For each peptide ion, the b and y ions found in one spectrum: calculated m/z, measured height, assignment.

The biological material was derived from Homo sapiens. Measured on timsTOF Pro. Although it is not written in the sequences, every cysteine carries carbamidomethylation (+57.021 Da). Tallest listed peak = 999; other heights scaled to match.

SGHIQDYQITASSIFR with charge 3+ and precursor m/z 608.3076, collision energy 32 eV
319.648	692	b6++
435.271	478	y3+
465.209	434	b8++
522.303	502	y4+
523.262	356	b5+
572.275	253	b10++
609.336	536	y5+
638.289	999	b6+
680.373	400	y6+
781.420	341	y7+
801.353	414	b7+
894.504	278	y8+
929.411	448	b8+
1042.495	531	b9+

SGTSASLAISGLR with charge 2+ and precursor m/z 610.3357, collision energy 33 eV
246.108	81	b3+
345.224	64	y3+
404.178	188	b5+
432.257	435	y4+
491.210	52	b6+
545.341	508	y5+
604.294	88	b7+
616.378	452	y6+
675.331	162	b8+
729.462	442	y7+
788.415	81	b9+
816.494	999	y8+
887.531	252	y9+
974.563	206	y10+
1075.611	170	y11+
1132.632	78	y12+

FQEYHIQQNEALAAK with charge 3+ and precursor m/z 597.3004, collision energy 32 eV
402.271	364	y4+
473.308	438	y5+
537.754	438	b8++
568.240	574	b4+
602.351	784	y6+
611.831	390	y11++
694.815	583	b11++
705.299	350	b5+
716.394	188	y7+
757.884	999	y13++
818.383	425	b6+
821.913	399	y14++
822.394	254	b14++
844.452	425	y8+
972.511	245	y9+
1074.500	307	b8+
1085.595	228	y10+

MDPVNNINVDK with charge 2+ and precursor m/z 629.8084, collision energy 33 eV
361.208	677	y3+
443.196	388	b4+
475.251	289	y4+
557.239	388	b5+
588.335	405	y5+
702.378	677	y6+
816.421	743	y7+
915.489	999	y8+
1012.542	966	y9+
1112.504	595	b10+

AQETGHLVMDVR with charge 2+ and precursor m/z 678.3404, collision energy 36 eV
274.187	477	y2+
389.214	370	y3+
520.255	395	y4+
619.323	999	y5+
624.274	378	b6+
732.407	465	y6+
737.358	173	b7+
836.426	308	b8+
869.466	247	y7+
926.488	234	y8+
1027.535	197	y9+
1082.494	136	b10+
1156.578	280	y10+

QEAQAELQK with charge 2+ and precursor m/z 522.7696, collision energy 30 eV
258.108	639	b2+
275.171	791	y2+
388.255	999	y3+
517.298	862	y4+
588.335	654	y5+
657.284	338	b6+
716.394	712	y6+
770.368	496	b7+
787.431	510	y7+
916.473	525	y8+

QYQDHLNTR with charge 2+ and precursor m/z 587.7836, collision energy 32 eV
390.210	641	y3+
420.188	845	b3+
503.294	934	y4+
535.215	999	b4+
640.353	877	y5+
755.379	845	y6+
883.438	918	y7+
1046.501	260	y8+

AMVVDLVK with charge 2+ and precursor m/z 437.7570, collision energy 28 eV
359.265	355	y3+
474.292	594	y4+
573.361	373	y5+
672.429	999	y6+
803.470	449	y7+

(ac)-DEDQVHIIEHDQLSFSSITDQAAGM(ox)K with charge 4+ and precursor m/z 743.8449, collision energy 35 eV
440.196	514	b7++
561.259	450	b9++
621.302	999	y6+
736.359	317	y14++
807.873	682	b13++
837.377	612	y8+
851.389	176	b14++
950.461	436	y9+
1011.956	654	b17++
1047.494	471	y19++
1119.021	225	b19++

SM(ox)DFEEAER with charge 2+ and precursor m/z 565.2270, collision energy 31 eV
497.170	704	b4+
504.241	545	y4+
626.213	462	b5+
633.284	553	y5+
780.352	568	y6+
895.379	999	y7+

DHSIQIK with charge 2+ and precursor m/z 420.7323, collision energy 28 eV
253.093	752	b2+
260.197	558	y2+
340.125	740	b3+
388.255	317	y3+
453.209	717	b4+
501.340	176	y4+
581.268	382	b5+
588.372	411	y5+
725.430	999	y6+

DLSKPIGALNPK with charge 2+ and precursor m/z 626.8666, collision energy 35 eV
229.118	574	b2+
244.166	629	y2+
444.245	215	b4+
541.298	508	b5+
599.351	657	y6+
712.435	364	y7+
782.441	552	b8+
809.488	999	y8+
895.525	375	b9+
937.583	204	y9+
1009.568	331	b10+

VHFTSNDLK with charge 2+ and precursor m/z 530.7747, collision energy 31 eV
237.135	305	b2+
384.203	380	b3+
489.267	122	y4+
576.299	276	y5+
677.346	355	y6+
686.326	411	b6+
801.353	198	b7+
824.415	999	y7+
914.437	138	b8+
961.474	239	y8+

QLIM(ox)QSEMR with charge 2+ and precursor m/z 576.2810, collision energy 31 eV
522.234	831	y4+
630.328	999	b5+
717.360	504	b6+
797.328	428	y6+
846.403	646	b7+
910.412	537	y7+
1023.496	462	y8+